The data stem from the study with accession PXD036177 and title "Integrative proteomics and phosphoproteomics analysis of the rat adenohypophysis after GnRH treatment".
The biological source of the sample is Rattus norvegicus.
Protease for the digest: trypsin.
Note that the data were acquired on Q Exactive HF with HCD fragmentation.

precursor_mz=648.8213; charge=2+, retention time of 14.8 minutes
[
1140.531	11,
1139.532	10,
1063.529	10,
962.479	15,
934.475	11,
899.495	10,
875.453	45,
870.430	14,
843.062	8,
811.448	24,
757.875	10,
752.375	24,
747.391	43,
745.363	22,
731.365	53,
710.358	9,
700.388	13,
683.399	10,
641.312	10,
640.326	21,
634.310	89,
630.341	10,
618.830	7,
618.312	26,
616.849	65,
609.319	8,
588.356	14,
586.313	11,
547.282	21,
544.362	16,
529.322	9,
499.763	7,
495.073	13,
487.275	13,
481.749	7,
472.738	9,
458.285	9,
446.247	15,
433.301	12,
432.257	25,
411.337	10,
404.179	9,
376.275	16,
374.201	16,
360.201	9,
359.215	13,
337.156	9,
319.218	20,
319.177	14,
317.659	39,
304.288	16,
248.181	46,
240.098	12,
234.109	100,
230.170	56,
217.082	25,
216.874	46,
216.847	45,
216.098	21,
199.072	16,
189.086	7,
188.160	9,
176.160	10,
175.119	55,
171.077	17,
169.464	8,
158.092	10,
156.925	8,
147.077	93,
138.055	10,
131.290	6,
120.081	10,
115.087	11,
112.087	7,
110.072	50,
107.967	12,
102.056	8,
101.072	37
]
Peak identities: 147.077: y1 +Q | 234.109: y2 +S | 359.215: b1 +(tmt)-E | 487.275: b2 +Q | 634.310: b3 +M(ox) | 747.391: b4 +L | 875.453: b5 +Q | 962.479: b6 +S | 1063.529: b7 +T | 216.098: y2-H2O | 217.082: y2-NH3 | 404.179: y4-H2O | 811.448: b5-CH4SO | 101.072: imm. Q | 102.056: imm. E | 230.170: whole tag
Possible sequences: {"(tmt)-EQM(ox)LQSTSQ": "confident"}
Calculated monoisotopic mass: 1295.6230 Da | Matched intensity: 36% | Bonds covered: 8 of 8 | Protein match: Acylglycerol kinase, mitochondrial (Agk, D3Z9L0) | Order not fixed by the main ion series: none